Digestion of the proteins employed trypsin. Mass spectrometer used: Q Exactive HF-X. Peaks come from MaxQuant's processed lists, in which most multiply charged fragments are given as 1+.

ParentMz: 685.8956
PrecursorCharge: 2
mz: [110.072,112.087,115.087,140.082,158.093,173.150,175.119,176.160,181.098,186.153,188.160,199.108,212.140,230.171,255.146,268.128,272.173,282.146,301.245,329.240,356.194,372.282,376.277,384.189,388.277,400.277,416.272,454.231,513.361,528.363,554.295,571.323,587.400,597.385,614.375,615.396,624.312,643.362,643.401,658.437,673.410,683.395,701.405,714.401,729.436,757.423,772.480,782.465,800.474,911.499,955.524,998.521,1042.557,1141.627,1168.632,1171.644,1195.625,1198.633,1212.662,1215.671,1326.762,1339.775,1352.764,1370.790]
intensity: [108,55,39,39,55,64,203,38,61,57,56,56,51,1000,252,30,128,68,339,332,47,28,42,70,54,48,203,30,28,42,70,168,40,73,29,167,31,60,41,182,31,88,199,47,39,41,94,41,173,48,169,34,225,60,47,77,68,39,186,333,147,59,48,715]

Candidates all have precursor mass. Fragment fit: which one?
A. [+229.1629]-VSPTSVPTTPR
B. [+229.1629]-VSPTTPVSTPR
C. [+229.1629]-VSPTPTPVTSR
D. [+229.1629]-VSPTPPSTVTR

A = [+229.1629]-VSPTSVPTTPR.

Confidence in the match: 0.99
Peak assignments: 230.171 = cleaved tag, 1370.790 = precursor+, 301.245 = a1+, 329.240 = b1+, 255.146 = y2-NH3+, 1042.557 = y10+, 175.119 = y1+, 416.272 = b2+, 701.405 = b5+, 800.474 = b6+, 955.524 = y9+, 571.323 = y5+, 272.173 = y2+, 772.480 = a6+, 683.395 = b5-H2O+, 554.295 = y5-NH3+, 112.087 = R-NH3 immonium, 158.093 = y1-NH3+, 388.277 = a2+, 356.194 = y3-NH3+, 757.423 = y7+, 782.465 = b6-H2O+, 673.410 = a5+, 614.375 = b4+